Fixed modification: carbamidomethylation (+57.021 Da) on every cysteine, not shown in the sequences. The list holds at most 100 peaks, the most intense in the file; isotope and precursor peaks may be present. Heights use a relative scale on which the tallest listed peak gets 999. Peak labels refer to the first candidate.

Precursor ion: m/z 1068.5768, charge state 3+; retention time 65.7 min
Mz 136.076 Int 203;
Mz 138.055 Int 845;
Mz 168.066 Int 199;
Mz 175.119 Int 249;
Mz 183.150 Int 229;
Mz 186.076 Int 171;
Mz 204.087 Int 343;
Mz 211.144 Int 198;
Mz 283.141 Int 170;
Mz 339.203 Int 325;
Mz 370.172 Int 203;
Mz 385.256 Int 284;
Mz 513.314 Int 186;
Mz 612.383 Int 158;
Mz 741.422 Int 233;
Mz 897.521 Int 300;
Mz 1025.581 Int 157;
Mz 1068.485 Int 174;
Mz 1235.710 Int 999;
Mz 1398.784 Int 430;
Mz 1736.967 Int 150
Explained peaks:
| m/z | ion |
|---|---|
| 175.12 | y1 +R |
| 385.26 | y3 +PL |
| 513.31 | y4 +Q |
| 612.38 | y5 +V |
| 741.42 | y6 +E |
| 897.52 | y8 +GV |
| 1025.58 | y9 +Q |
| 1235.71 | y11 +PL |
| 1398.78 | y12 +Y |
| 1736.97 | y15 +PLQ |
| 183.15 | int(PL-CO) |
| 211.14 | int(PL) |
| 283.14 | int(PAN) |
| 339.20 | int(PLQ) |
| 370.17 | int(PANS) |
| 136.08 | imm Y |
Best candidate: SQSAADQLLIAPANSPLQYPLQGVEVQPLR
Confidence in the match: high, 90%
Monoisotopic mass: 3202.6986 Da | Bonds covered: 10 of 29 | Stretches of unproven order: S1-S15, P16-Q18, P20-L21, G23-V24, P28-L29

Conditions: The sample was obtained from Equus caballus. Experimental condition: material: synovial fluid; health: healthy; collection: post mortem, abattoir; extract: ProteoMiner low-abundance protein enrichment, on-bead tryptic digest. Enzyme: trypsin. The measurements were made on Q Exactive.